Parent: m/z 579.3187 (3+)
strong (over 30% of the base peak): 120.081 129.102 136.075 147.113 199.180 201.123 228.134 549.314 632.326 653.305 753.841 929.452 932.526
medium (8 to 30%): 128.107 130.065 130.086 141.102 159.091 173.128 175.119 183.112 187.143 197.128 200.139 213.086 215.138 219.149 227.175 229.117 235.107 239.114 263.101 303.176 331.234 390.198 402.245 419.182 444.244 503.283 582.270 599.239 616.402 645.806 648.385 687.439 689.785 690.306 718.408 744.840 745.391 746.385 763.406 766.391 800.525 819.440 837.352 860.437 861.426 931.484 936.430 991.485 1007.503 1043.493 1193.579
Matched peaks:
147.11  y1 +K
331.23  y3 +AL
616.40  y6 +AIT
687.44  y7 +A
800.53  y8 +L
239.11  b2 +TH
837.35  b8
419.18  b8(2+)
936.43  b9 +V
129.10  y1-H2O
130.09  y1-NH3
Suggested sequence: THPPAGEM(+15.99)VLAAITALK
Chance of being right: 0.90
Calculated monoisotopic mass: 1734.9338 Da; Error: +0.2 ppm; Bond coverage: 7 of 16; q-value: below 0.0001; Measured neutral mass: 1734.934 Da; Residues whose order the peaks leave open: T1-H2, P3-M8, A12-T14, A15-L16
Looks chimeric with: VTDKVWFDIEIGGEK [z=3] - b2 201.12, y4 390.20, b4 444.24, y5 503.28, y6 632.33, y8 860.44, b8 991.49, y9 1007.50, y10 1193.58

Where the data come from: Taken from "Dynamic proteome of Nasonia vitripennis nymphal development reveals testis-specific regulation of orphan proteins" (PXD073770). The sample under study is from Nasonia vitripennis. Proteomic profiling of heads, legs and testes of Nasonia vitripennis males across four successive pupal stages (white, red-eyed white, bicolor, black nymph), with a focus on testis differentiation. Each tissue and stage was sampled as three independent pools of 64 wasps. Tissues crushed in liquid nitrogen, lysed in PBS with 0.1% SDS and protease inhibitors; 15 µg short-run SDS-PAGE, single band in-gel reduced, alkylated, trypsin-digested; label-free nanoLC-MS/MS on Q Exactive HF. Digest: trypsin. Instrument = Q Exactive HF.